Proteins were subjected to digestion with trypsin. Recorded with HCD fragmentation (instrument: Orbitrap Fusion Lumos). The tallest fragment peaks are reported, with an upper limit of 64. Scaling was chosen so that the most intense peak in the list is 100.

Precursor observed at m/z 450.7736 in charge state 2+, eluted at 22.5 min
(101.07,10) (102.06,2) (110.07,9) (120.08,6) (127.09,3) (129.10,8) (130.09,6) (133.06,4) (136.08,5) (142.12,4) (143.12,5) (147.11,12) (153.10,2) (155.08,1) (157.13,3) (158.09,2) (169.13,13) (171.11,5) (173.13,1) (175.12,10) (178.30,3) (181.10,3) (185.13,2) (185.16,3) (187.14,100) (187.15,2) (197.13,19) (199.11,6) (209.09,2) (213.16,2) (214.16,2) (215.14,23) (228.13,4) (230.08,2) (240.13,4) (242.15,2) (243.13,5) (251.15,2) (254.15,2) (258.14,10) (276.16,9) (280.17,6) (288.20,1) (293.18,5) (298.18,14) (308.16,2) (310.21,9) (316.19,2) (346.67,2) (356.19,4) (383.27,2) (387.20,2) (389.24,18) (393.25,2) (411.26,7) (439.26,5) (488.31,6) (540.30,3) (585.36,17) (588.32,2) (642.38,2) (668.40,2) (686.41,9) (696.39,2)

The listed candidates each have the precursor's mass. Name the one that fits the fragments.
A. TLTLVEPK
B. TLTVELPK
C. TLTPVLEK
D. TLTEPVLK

C = TLTPVLEK.

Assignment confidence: 99%
Fragment assignments:
immonium E	102.06
y1-H2O	129.10
y1-NH3	130.09
y1	147.11
TP-CO internal	171.11
TP-H2O internal	181.10
VL-CO internal	185.16
a2	187.14
b2-H2O	197.13
TP internal	199.11
VL internal	213.16
b2	215.14
LE internal	243.13
y2-H2O	258.14
y2	276.16
y5²⁺	293.18
b3-H2O	298.18
PVL internal	310.21
b3	316.19
y3	389.24
LTPV internal	411.26
PVLE internal	439.26
y4	488.31
y5	585.36
y6-H2O	668.40
y6	686.41